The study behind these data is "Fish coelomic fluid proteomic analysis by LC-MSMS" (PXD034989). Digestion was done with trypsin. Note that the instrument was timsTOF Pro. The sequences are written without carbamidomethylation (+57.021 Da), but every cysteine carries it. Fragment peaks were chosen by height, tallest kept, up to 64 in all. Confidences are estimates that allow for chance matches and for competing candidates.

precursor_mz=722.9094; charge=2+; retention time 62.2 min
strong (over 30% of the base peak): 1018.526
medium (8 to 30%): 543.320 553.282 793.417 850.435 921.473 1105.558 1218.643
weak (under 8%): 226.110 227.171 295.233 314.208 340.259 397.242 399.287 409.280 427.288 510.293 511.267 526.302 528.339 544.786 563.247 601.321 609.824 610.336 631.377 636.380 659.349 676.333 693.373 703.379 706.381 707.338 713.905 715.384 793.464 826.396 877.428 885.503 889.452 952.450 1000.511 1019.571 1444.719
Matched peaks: y5 = 543.320 | y6 = 706.381 | y7 = 793.417 | y8 = 850.435 | y9 = 921.473 | y10 = 1018.526 | y11 = 1105.558 | y11^2+ = 553.282 | y12 = 1218.643 | y12^2+ = 609.824 | b2 = 227.171 | b3 = 340.259 | b4 = 427.288 | y5-NH3 = 526.302 | y10-H2O = 1000.511 | b4-H2O = 409.280 | precursor-H2O^2+ = 713.905 | int IIS = 314.208
Best candidate: LIISPAGSYPGITR
Estimated probability: 0.99
Modifications: none; Molecular formula: C66H109N17O19; Mass error: -3.0 ppm; Share of listed intensity explained: 86%; Backbone bonds with an ion: 8 of 13; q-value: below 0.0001; Neutral mass: 1443.804 Da